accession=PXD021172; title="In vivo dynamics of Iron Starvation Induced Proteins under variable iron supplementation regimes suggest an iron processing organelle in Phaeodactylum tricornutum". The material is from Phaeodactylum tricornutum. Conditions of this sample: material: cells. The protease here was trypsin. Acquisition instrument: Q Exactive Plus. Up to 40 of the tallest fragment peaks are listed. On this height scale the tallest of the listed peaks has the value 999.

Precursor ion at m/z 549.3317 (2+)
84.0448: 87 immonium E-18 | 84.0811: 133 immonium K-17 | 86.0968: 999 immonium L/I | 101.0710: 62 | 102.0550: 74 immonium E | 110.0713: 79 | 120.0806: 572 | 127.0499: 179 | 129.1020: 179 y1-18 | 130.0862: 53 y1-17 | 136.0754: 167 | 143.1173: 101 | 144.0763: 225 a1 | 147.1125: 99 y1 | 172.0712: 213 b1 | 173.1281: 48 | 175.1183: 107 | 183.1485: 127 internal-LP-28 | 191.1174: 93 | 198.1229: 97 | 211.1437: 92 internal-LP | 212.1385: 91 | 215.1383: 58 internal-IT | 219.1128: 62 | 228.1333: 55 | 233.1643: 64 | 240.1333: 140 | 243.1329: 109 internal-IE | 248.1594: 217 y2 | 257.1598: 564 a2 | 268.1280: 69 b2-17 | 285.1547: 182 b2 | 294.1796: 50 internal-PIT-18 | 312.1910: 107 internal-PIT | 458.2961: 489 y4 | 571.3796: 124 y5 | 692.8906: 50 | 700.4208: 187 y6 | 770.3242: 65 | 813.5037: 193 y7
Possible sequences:
1. (cam)-NLIELPITK | 0.85
2. another sequence or form | 0.15
Mods: carbamidomethylation on the N-terminus
Chemical formula: C50H88N12O15
Monoisotopic mass: 1096.6492 Da
Share of listed intensity explained: 69%
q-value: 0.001
Source protein: Small ribosomal subunit protein uS5c (rps5, A0T0J5)
Location: 85-93
Taxon: Phaeodactylum tricornutum
Stretches of unproven order: P6-I7